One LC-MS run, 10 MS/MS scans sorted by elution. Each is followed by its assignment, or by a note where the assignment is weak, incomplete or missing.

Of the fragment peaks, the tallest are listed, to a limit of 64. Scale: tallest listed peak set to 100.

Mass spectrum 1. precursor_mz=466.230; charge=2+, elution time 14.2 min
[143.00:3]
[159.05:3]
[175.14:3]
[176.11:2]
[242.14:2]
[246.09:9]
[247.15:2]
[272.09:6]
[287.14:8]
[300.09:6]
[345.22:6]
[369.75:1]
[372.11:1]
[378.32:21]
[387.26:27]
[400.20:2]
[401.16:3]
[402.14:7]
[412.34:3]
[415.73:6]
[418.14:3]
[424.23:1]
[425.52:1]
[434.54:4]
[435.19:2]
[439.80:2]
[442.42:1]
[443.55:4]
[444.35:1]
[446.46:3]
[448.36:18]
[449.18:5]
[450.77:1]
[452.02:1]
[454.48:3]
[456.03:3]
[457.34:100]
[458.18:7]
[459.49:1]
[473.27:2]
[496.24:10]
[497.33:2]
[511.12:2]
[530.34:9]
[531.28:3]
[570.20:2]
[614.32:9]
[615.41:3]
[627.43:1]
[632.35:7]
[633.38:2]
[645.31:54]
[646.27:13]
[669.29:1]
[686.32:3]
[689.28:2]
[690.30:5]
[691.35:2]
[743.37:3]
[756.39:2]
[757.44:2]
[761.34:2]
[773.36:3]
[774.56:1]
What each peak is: 175.14 y1 +R | 246.09 y2 +A | 345.22 y3 +V | 530.34 y5 +GQ | 645.31 y6 +N(+0.98) | 773.36 y7 +Q | 387.26 y7^2+ | 415.73 y8^2+ +G | 159.05 b2 +TG | 287.14 b3 +Q | 402.14 b4 +N(+0.98) | 686.32 b7 +GQV | 457.34 precursor-H2O^2+ | 531.28 y5 13C | 646.27 y6 13C | 774.56 y7 13C
Peptide matches:
  TGQN(+0.98)GQVAR, high
Chemical formula: C36H62N14O15; Explained intensity: 60%; Backbone bonds with an ion: 7 of 8; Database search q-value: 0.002

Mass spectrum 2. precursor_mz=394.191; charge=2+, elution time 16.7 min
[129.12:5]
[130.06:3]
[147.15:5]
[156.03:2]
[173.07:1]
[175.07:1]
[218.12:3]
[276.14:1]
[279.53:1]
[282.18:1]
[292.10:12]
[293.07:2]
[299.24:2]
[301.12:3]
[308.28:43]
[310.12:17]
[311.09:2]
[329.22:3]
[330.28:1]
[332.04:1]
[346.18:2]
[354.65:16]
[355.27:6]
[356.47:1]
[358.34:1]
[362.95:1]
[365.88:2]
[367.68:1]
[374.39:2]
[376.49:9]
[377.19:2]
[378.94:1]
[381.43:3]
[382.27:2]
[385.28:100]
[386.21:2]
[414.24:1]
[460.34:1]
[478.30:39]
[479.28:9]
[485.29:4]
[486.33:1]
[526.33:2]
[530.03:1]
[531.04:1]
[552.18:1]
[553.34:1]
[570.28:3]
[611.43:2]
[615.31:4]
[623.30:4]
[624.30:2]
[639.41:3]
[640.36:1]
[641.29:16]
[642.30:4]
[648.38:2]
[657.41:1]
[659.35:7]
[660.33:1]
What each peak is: 147.15 y1 +K | 218.12 y2 +A | 478.30 y4 +PY | 615.31 y5 +H | 308.28 y5^2+ | 365.88 y6^2+ +D | 310.12 b3 +GDH | 570.28 b5 +PY | 641.29 b6 +A | 129.12 y1-H2O | 292.10 b3-H2O | 623.30 b6-H2O | 385.28 precursor-H2O^2+ | 479.28 y4 13C | 624.30 b6-H2O 13C | 642.30 b6 13C
Peptide matches:
  GDHPYAK, high
Chemical formula: C35H50N10O11; Explained intensity: 71%; Backbone bonds with an ion: 5 of 6; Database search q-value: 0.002

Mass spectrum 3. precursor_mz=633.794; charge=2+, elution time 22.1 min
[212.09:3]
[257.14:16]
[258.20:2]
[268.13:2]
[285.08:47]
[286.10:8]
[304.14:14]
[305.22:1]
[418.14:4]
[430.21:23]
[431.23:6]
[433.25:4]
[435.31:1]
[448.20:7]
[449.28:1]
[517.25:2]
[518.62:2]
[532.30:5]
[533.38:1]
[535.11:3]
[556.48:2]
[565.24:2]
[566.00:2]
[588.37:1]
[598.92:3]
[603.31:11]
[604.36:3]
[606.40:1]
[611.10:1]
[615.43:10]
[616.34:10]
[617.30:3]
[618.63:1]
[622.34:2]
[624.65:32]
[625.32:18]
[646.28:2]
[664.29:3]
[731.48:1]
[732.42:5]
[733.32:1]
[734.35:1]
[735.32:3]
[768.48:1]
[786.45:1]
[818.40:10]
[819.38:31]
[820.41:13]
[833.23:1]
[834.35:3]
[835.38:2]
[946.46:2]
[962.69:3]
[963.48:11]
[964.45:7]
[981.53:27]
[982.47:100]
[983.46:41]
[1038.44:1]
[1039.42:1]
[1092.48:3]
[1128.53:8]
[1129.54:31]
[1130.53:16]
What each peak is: 304.14 y2 +ER | 433.25 y3 +E | 532.30 y4 +V | 603.31 y5 +A | 732.42 y6 +Q(+0.98) | 819.38 y7 +S | 982.47 y8 +Y | 1129.54 y9 +F | 285.08 b2 +HF | 448.20 b3 +Y | 535.11 b4 +S | 664.29 b5 +Q(+0.98) | 735.32 b6 +A | 834.35 b7 +V | 963.48 b8 +E | 1092.48 b9 +E | 430.21 b3-H2O | 517.25 b4-H2O | 646.28 b5-H2O | 257.14 a2 | 624.65 precursor-H2O^2+ | 431.23 b3-H2O 13C | 449.28 b3 13C | 533.38 y4 13C | 604.36 y5 13C | 733.32 y6 13C | 820.41 y7 13C | 983.46 y8 13C | 1130.53 y9 13C
Peptide matches:
  HFYSQ(+0.98)AVEER, high
Chemical formula: C56H79N15O19; Explained intensity: 75%; Backbone bonds with an ion: 9 of 9; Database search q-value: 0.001

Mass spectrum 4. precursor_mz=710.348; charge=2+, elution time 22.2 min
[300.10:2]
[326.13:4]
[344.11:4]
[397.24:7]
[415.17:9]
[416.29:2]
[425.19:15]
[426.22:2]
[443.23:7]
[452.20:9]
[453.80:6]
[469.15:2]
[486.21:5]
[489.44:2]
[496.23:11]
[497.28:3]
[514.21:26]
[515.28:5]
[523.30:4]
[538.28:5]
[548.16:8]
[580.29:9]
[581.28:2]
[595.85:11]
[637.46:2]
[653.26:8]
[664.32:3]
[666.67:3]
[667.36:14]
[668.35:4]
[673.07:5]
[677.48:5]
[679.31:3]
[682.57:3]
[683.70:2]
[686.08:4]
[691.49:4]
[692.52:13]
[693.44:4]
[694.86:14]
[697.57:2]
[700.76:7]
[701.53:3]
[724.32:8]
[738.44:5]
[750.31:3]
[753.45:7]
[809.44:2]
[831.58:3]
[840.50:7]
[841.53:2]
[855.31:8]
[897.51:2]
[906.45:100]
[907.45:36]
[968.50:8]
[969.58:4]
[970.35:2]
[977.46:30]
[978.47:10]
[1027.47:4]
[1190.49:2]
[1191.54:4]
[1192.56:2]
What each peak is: 452.20 y5 | 523.30 y6 +A | 580.29 y7 +G | 667.36 y8 +S | 738.44 y9 +A | 809.44 y10 +A | 906.45 y11 +P | 453.80 y11^2+ | 977.46 y12 +A | 1191.54 y14 +DV | 344.11 b3 +EVD | 443.23 b4 +V | 514.21 b5 +A | 753.45 b8 +PAA | 840.50 b9 +S | 897.51 b10 +G | 968.50 b11 +A | 326.13 b3-H2O | 425.19 b4-H2O | 496.23 b5-H2O | 664.32 b7-H2O | 415.17 a4 | 486.21 a5 | 515.28 b5 13C | 581.28 y7 13C | 668.35 y8 13C | 841.53 b9 13C | 907.45 y11 13C | 969.58 b11 13C | 978.47 y12 13C | 1192.56 y14 13C
Peptide matches:
  EVDVAPAASGAPHAAG, high
Chemical formula: C60H94N18O22; Explained intensity: 69%; Backbone bonds with an ion: 10 of 15; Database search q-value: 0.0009

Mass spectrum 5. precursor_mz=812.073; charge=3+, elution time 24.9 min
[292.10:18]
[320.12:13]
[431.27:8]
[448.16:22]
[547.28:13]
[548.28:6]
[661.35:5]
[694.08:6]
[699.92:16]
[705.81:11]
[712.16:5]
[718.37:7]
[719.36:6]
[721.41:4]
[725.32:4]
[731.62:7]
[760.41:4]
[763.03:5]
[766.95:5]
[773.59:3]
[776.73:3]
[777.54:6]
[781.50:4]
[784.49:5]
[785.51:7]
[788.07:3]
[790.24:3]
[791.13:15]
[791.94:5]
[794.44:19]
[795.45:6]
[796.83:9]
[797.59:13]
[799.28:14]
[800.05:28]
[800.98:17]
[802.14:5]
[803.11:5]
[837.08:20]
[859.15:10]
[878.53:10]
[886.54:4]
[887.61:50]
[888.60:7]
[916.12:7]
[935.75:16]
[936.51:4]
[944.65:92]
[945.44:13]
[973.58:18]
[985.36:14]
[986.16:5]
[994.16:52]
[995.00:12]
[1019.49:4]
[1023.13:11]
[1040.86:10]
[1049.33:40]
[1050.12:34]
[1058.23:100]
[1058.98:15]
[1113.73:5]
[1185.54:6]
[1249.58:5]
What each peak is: 1019.49 y10 | 1249.58 y12 +ET | 731.62 y14^2+ +PD | 859.15 y17^2+ +TPG | 887.61 y18^2+ +G | 944.65 y19^2+ +N | 994.16 y20^2+ +V | 1058.23 y21^2+ +Q | 705.81 y21^3+ | 320.12 b2 +(+57.02)-YV | 448.16 b3 +Q | 547.28 b4 +V | 661.35 b5 +N | 718.37 b6 +G | 973.58 b9 +TPG | 1185.54 b11 +PD | 878.53 y18-H2O^2+ | 292.10 a2 | 548.28 b4 13C
Peptide matches:
  (+57.02)-YVQVNGTPGPDETTLTTGDAGKR, low

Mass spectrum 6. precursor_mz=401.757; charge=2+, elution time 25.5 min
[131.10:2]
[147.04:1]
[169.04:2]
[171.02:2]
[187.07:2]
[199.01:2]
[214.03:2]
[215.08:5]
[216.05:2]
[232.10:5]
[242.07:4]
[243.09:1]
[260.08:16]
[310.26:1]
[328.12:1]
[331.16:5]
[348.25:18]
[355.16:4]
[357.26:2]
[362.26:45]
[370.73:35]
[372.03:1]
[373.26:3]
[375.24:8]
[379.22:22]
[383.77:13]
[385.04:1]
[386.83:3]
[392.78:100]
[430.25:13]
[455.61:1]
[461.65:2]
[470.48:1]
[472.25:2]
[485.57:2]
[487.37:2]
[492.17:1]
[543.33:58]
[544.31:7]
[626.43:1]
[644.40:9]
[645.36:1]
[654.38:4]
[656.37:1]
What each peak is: 331.16 y3 +ALK | 430.25 y4 +V | 543.33 y5 +I | 644.40 y6 +T | 242.07 b3-H2O | 355.16 b4-H2O | 232.10 a3 | 260.08 b3 or y2 | 392.78 precursor-H2O^2+ | 544.31 y5 13C | 645.36 y6 13C
Peptide matches:
  GTTIVALK, high
Chemical formula: C36H67N9O11; Explained intensity: 54%; Backbone bonds with an ion: 4 of 7; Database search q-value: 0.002

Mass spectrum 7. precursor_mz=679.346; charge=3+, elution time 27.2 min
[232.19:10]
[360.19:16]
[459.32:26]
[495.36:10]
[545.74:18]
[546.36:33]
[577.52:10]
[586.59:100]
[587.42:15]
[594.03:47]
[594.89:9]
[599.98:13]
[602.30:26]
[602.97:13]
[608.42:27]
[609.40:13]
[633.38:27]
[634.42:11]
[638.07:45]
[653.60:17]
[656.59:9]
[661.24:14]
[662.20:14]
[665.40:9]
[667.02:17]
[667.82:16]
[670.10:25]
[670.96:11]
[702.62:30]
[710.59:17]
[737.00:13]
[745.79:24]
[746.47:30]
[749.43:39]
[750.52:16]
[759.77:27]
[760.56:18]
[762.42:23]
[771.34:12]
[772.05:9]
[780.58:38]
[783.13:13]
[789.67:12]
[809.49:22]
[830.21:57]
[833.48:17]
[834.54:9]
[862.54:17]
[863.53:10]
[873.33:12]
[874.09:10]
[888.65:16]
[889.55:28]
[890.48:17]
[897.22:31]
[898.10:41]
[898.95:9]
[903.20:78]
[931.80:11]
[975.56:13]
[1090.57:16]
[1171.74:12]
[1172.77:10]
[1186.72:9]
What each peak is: 232.19 y2 +GR | 459.32 y4 +VQ | 546.36 y5 +S | 762.42 y7 +ES | 833.48 y8 +A | 746.47 b6 | 1090.57 b10 | 545.74 b10^2+ | 602.30 b11^2+ +L | 638.07 b12^2+ +A | 789.67 b15^2+ +ESS | 903.20 b17^2+ +VQ | 931.80 b18^2+ +G | 737.00 b14-H2O^2+ | 780.58 b15-H2O^2+ | 862.54 a8 | 360.19 y3 or b2-NH3 | 633.38 y6 or b5 | 702.62 y14^2+ or b13^2+ | 830.21 b16-H2O^2+ or y17^2+ | 834.54 y8 13C
Peptide matches:
  (+57.02)-RYANAIGSAELAESSVQGR, medium

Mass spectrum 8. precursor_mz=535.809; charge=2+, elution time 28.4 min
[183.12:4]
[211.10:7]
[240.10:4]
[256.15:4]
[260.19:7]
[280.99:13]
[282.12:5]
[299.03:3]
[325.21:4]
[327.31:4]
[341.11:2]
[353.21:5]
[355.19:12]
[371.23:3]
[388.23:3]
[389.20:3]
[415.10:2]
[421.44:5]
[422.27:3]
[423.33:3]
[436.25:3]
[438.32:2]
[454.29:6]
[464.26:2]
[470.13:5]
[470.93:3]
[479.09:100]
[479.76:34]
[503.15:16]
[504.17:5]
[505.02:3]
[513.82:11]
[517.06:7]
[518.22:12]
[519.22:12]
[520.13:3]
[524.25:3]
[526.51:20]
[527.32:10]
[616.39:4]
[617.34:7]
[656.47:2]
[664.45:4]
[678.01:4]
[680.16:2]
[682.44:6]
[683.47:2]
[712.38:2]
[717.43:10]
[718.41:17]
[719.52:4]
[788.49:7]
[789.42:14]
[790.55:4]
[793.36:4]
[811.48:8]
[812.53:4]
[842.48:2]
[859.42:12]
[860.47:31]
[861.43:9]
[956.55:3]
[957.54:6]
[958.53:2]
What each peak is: 260.19 y2 +LK | 389.20 y3 +Q(+0.98) | 617.34 y5 +ID | 718.41 y6 +T | 789.42 y7 +A | 860.47 y8 +A | 957.54 y9 +P | 479.09 y9^2+ | 211.10 b2 +LP | 353.21 b4 +AA | 454.29 b5 +T | 682.44 b7 +ID | 811.48 b8 +Q(+0.98) | 371.23 y3-H2O | 842.48 y8-H2O | 436.25 b5-H2O | 664.45 b7-H2O | 793.36 b8-H2O | 183.12 a2 | 325.21 a4 | 683.47 b7 13C | 719.52 y6 13C | 790.55 y7 13C | 812.53 b8 13C | 861.43 y8 13C | 958.53 y9 13C
Peptide matches:
  LPAATIDQ(+0.98)LK, high
Chemical formula: C48H83N11O16; Explained intensity: 51%; Backbone bonds with an ion: 7 of 9; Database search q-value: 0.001

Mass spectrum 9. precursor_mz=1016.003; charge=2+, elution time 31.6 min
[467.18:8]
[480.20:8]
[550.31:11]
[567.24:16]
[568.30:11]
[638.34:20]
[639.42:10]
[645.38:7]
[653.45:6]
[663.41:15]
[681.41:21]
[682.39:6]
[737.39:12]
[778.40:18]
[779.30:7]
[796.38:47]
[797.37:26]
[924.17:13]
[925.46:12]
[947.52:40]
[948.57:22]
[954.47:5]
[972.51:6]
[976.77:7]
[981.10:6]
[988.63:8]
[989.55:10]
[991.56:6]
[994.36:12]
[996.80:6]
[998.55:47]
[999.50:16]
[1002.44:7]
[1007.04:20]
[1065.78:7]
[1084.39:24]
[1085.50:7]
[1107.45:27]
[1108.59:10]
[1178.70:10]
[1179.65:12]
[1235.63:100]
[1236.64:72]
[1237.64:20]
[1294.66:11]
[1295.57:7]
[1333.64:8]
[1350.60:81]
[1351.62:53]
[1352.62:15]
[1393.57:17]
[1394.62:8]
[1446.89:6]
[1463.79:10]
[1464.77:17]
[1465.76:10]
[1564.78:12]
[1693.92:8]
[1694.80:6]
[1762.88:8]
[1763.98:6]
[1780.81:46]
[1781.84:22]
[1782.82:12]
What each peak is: 480.20 y4 | 567.24 y5 +S | 638.34 y6 +A | 737.39 y7 +V | 947.52 y9 +PI | 1107.45 y10 +C(+57.02) | 1178.70 y11 +A | 1235.63 y12 +G | 1350.60 y13 +N(+0.98) | 1463.79 y14 +L | 1564.78 y15 +T | 1693.92 y16 +E | 1780.81 y17 +S | 467.18 b4 | 681.41 b6 +TL | 796.38 b7 +N(+0.98) | 1084.39 b10 +GAC(+57.02) | 1294.66 b12 +PI | 1393.57 b13 +V | 1464.77 b14 +A | 1333.64 y13-NH3 | 1762.88 y17-H2O | 663.41 b6-H2O | 778.40 b7-H2O | 653.45 a6 | 550.31 b5-H2O or y5-NH3 | 1007.04 precursor-H2O^2+ | 639.42 y6 13C | 682.39 b6 13C | 797.37 b7 13C | 948.57 y9 13C | 1085.50 b10 13C | 1108.59 y10 13C | 1236.64 y12 13C | 1295.57 b12 13C | 1351.62 y13 13C | 1394.62 b13 13C | 1465.76 b14 13C | 1694.80 y16 13C | 1763.98 y17-H2O 13C | 1781.84 y17 13C
Peptide matches:
  HLSETLN(+0.98)GAC(+57.02)PIVASFGTR, high
Chemical formula: C87H139N25O29S; Explained intensity: 78%; Backbone bonds with an ion: 13 of 18; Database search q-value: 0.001

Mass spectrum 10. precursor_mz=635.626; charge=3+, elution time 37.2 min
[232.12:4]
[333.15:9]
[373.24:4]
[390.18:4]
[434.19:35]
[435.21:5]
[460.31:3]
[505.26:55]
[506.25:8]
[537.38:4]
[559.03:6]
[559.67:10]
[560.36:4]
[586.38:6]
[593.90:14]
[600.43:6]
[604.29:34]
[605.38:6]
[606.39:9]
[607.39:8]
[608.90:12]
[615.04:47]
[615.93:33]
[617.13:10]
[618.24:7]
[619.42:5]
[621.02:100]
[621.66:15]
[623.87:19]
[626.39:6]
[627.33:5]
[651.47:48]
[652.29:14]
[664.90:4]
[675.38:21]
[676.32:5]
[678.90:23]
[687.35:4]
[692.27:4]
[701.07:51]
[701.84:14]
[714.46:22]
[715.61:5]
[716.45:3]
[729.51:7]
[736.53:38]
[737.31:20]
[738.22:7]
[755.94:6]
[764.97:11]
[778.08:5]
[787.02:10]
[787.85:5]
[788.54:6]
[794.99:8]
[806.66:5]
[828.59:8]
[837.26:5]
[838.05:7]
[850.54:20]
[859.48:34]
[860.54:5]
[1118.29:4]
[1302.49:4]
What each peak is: 232.12 y2 +GR | 333.15 y3 +T | 434.19 y4 +T | 505.26 y5 +A | 604.29 y6 +V | 675.38 y7 +A | 788.54 y8 +L | 559.67 b10^2+ | 651.47 b12^2+ +LA | 701.07 b13^2+ +V | 736.53 b14^2+ +A | 787.02 b15^2+ +T | 837.26 b16^2+ +T | 586.38 y6-H2O | 435.21 y4 13C | 506.25 y5 13C | 605.38 y6 13C | 676.32 y7 13C
Peptide matches:
  TSELGNYDALLAVATTGR plus an iron(III) ion in place of three protons (+52.911 Da), site not determined, fairly high

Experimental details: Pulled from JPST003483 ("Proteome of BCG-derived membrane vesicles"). The sample was obtained from Mycobacterium tuberculosis variant bovis BCG. Conditions of this sample: strain: BCG; material: membrane vesicles; extract: SDS-PAGE in-gel tryptic digest. Digestion: trypsin. Spectra from LTQ Orbitrap Velos Pro. Fragment masses are of low resolution, good to about 0.5 m/z.